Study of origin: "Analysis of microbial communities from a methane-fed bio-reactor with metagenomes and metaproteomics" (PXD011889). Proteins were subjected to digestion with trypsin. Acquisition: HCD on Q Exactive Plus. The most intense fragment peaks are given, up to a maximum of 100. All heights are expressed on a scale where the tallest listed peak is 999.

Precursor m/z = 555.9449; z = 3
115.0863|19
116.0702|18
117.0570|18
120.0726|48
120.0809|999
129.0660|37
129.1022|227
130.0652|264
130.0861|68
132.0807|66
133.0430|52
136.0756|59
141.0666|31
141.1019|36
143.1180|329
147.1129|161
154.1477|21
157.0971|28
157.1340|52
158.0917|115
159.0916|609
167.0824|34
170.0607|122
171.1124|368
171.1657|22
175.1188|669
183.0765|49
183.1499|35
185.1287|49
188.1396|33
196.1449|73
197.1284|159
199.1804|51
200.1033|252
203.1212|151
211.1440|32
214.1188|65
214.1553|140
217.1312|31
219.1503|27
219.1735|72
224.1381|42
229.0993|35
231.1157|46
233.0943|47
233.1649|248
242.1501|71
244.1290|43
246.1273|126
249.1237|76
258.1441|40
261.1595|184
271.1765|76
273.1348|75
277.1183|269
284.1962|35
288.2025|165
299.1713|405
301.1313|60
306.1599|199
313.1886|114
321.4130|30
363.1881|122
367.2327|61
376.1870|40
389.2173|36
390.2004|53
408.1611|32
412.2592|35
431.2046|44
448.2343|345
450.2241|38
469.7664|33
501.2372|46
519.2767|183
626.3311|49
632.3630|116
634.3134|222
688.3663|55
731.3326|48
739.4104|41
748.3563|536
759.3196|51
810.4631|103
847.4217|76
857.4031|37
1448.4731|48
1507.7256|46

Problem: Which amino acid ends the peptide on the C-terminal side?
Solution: That is arginine (R).

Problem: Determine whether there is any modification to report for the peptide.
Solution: Yes, this peptide has carbamidomethylation on C11.

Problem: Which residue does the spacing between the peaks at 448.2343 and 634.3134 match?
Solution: Subtraction gives 186.0791, which matches the residue mass of tryptophan (W) (186.0793).

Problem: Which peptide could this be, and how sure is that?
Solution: VAQLFEMVNWC[+57.0215]IR (0.99)

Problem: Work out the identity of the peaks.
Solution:
120.0809 immonium F
133.0430 immonium C(cam)
143.1180 a2
158.0917 y1-NH3
159.0916 immonium W
171.1124 b2
175.1188 y1
200.1033 int. AQ
203.1212 int. MV-CO
214.1188 int. VN
214.1553 int. QL-CO
231.1157 int. MV
233.1649 int. LF-CO
242.1501 int. QL
249.1237 int. FE-CO
261.1595 int. LF
271.1765 a3
273.1348 int. NW-CO
277.1183 int. FE
288.2025 y2
299.1713 b3
301.1313 int. NW
313.1886 int. AQL
389.2173 int. QLF
390.2004 int. LFE
408.1611 int. FEM
412.2592 b4
431.2046 y3-NH3
448.2343 y3
634.3134 y4
688.3663 b6
731.3326 y5-NH3
748.3563 y5
847.4217 y6